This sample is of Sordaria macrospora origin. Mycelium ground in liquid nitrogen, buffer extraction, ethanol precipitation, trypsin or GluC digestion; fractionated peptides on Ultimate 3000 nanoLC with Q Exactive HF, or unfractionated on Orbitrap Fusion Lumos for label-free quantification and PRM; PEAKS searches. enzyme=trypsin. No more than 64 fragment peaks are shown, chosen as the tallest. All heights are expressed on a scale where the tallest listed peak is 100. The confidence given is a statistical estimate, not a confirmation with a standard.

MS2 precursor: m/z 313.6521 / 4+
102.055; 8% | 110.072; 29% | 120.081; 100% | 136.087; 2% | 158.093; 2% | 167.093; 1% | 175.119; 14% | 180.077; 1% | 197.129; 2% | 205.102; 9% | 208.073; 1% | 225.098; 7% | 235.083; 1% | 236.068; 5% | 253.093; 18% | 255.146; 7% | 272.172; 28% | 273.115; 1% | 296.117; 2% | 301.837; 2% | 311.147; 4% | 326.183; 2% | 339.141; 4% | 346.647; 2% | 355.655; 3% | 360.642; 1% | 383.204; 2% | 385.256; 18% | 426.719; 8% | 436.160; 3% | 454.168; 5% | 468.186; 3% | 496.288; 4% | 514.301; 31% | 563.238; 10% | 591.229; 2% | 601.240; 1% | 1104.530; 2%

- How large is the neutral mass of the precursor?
  Take the m/z, subtract 1.00728, multiply what remains by 4, and you get 1250.579 Da.

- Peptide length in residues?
  The peptide is 11 residues long.

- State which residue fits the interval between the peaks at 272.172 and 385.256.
  gap=113.084; residue=leucine or isoleucine (L/I); residue mass=113.084

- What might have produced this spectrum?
  FDHSGGHELPR
Confidence: 99%
Competing matches: none close

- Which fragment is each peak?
  120.081 immonium F
514.301 y4
110.072 immonium H
272.172 y2
253.093 DH internal
385.256 y3
175.119 y1
102.055 immonium E
426.719 y8 2+
255.146 y2-NH3
225.098 HS internal
496.288 y4-H2O
339.141 HSGG internal
326.183 y5 2+
383.204 y7 2+
1104.530 y10
158.093 y1-NH3
360.642 b7-H2O 2+
601.240 b6

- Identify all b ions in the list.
  b6.